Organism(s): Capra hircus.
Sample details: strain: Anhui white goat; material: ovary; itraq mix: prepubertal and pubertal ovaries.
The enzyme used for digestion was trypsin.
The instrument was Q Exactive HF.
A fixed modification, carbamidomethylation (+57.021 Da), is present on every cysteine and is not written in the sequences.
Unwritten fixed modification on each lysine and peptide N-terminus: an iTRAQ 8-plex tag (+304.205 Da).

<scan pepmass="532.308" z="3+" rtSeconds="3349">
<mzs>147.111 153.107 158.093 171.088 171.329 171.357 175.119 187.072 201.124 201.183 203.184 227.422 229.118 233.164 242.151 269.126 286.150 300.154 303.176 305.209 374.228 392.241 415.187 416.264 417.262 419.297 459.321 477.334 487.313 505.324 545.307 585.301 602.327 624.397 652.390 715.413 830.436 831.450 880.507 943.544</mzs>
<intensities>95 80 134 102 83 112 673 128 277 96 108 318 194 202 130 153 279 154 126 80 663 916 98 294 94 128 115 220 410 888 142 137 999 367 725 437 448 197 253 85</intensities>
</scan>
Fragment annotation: 175.119 [y1], 303.176 [y2], 416.264 [y3], 545.307 [y4], 602.327 [y5], 715.413 [y6], 830.436 [y7], 392.241 [b1], 505.324 [b2], 652.390 [b3], 880.507 [b5], 158.093 [y1-NH3], 286.150 [y2-NH3], 585.301 [y5-NH3], 487.313 [b2-H2O], 477.334 [a2], 624.397 [a3], 187.072 [internal-GE], 201.124 [internal-LD-CO], 229.118 [internal-LD], 242.151 [internal-LQ], 300.154 [internal-LGE]
Peptide call: SLFLDLGELQR
Certainty: confident, 99%
Modifications: only the fixed ones; Chemical formula: C65[13C]7H119N18[15N]O21; Calculated monoisotopic mass: 1593.9033 Da; Source protein: Acyl-coenzyme A oxidase (ACOX3, A0A452EQC3); Position in protein: 372-382